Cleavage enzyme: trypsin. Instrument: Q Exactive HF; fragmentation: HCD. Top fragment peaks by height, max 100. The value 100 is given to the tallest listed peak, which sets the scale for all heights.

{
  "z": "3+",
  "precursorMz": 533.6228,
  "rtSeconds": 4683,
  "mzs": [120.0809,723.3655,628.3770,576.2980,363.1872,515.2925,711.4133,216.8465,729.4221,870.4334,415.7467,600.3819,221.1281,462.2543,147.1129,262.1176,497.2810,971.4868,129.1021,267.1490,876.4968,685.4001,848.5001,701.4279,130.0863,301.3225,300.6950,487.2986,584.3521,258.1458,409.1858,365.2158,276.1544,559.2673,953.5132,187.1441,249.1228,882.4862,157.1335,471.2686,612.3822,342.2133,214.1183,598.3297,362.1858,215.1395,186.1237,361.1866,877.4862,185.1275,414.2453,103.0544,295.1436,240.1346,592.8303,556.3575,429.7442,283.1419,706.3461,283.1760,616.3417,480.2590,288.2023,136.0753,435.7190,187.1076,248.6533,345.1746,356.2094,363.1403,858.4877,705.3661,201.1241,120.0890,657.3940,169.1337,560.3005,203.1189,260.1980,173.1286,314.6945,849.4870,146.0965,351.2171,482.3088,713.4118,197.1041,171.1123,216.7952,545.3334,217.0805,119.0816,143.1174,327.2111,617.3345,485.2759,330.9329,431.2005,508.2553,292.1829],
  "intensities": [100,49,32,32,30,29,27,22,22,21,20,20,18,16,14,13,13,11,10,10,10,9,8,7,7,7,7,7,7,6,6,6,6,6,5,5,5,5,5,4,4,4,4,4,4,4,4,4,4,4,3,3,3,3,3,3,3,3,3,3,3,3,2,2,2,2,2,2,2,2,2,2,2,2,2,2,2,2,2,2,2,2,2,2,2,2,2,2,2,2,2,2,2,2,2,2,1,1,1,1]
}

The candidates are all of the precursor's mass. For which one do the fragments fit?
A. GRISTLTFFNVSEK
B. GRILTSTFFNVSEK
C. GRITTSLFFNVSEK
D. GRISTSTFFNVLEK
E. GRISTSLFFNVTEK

A
Matched b and y ions: 18 for A, 16 for B, 14 for C, 6 for D and 6 for E.

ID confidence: 99%
What each peak is: F immonium (120.08), y1-H2O (129.10), y1-NH3 (130.09), y1 (147.11), int IS-CO (173.13), int NV-CO (186.12), int VS (187.11), int TL-CO (187.14), b2-NH3 (197.10), int IS (201.12), int NV (214.12), int TL (215.14), int SE (217.08), int TF-CO (221.13), int TF (249.12), y2-H2O (258.15), int FN (262.12), int FF-CO (267.15), y2 (276.15), int FF (295.14), b6(2+) (314.69), b3 (327.21), y3-H2O (345.17), b7-H2O(2+) (356.21), int FNV (361.19), y6(2+) (362.19), y3 (363.19), b7(2+) (365.22), int FFN (409.19), b4 (414.25), b8-H2O(2+) (429.74), y7(2+) (435.72), y4 (462.25), a5 (487.30), b5-H2O (497.28), int FFNV (508.26), b5 (515.29), y5-NH3 (559.27), b10-H2O(2+) (560.30), y5 (576.30), a6 (600.38), b6 (628.38), a7 (701.43), y6-NH3 (706.35), b7-H2O (711.41), y6 (723.37), b7 (729.42), a8 (848.50), b8-H2O (858.49), y7 (870.43), b8 (876.50), y8 (971.49)